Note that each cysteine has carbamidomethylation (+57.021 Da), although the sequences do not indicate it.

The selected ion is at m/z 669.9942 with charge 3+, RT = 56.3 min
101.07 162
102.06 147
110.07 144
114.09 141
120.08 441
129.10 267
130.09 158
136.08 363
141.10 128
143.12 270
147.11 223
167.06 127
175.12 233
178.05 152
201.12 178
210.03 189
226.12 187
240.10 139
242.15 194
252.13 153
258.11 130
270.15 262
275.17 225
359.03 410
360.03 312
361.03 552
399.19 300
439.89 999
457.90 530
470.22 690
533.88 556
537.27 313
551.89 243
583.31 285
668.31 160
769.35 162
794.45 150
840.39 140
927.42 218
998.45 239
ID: [Acetyl]-VQEAIQEGIASATMFDGAK
Probability correct: 99%
Modified residues: acetylation on the N-terminus
Formula: C86H138N22O31S
Theoretical neutral mass: 2006.9619 Da
Mass error: -0.6 ppm
Explained intensity: 48%
Bonds covered: 11 of 18
From protein: Cytosolic 5'-nucleotidase 1B (NT5C1B, Q96P26)
Organism: Homo sapiens
Residues whose order the peaks leave open: V1-Q2, Q6-I9, S11-A12, F15-D16, G17-A18
Ions assigned:
Imm-Q	101.07
Imm-E	102.06
a1	114.09
Imm-F	120.08
y1-H2O	129.10
y1-NH3	130.09
y1	147.11
y2-NH3	201.12
int QE-H2O	240.10
a2	242.15
b2-H2O	252.13
int QE	258.11
b2	270.15
y3	275.17
b3	399.19
b4	470.22
y5	537.27
b5	583.31
y6	668.31
y7	769.35
y9	927.42
y10	998.45

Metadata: The sample originates from Homo sapiens. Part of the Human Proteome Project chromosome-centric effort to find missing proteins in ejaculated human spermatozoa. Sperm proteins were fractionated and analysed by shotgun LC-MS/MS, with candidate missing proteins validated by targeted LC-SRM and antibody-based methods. Recorded for this sample: material: ejaculated spermatozoa. The sample was digested using trypsin. Fragmentation: HCD.